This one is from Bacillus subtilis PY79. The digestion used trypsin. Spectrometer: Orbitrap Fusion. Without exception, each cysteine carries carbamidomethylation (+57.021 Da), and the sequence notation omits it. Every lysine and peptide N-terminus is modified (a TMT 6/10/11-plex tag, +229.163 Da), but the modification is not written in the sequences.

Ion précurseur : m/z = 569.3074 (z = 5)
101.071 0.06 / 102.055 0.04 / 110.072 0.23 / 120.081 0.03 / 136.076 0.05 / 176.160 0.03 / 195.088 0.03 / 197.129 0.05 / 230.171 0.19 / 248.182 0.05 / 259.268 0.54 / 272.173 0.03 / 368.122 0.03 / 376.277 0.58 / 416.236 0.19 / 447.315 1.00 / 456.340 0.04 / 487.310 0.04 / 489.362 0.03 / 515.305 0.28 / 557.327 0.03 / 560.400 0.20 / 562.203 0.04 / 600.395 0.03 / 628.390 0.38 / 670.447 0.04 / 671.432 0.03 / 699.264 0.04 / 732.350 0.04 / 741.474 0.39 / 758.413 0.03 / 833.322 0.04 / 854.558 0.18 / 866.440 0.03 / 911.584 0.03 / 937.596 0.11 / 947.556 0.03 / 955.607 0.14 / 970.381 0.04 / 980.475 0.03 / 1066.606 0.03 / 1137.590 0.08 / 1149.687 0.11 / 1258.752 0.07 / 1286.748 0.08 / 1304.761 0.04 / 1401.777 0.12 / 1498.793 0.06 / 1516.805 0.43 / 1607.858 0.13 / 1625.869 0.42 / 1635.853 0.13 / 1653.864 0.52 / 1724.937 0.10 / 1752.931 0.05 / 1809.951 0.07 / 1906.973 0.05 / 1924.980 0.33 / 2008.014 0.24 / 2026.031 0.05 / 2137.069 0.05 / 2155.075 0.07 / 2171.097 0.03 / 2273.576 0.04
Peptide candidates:
- ADVILLTHGHN[+0.9840]DHVGDTEQIAK	98%
Modifications: deamidation on N11
Error: -0.7 ppm
Matched intensity: 82%
Source protein: UPF0173 metal-dependent hydrolase YtkL (ytkL, Q795U4)
Position in protein: 41-62
What each peak is: 376.28 [y1]; 447.32 [y2]; 560.40 [y3]; 416.24 [b2]; 515.31 [b3]; 628.39 [b4]; 741.47 [b5]; 854.56 [b6]; 955.61 [b7]; 1149.69 [b9]; 1286.75 [b10]; 1401.78 [b11]; 1516.81 [b12]; 1653.86 [b13]; 1752.93 [b14]; 1809.95 [b15]; 1924.98 [b16]; 2026.03 [b17]; 2155.08 [b18]; 670.45 [y4-H2O]; 671.43 [y4-NH3]; 937.60 [b7-H2O]; 1498.79 [b12-H2O]; 1635.85 [b13-H2O]; 1906.97 [b16-H2O]; 2008.01 [b17-H2O]; 2137.07 [b18-H2O]; 487.31 [a3]; 600.40 [a4]; 1258.75 [a10]; 1625.87 [a13]; 1724.94 [a14]; 195.09 [internal HG]; 368.12 [internal HN[+0.9840]D]; 101.07 [immonium Q]; 102.06 [immonium E]; 110.07 [immonium H]; 230.17 [intact tag]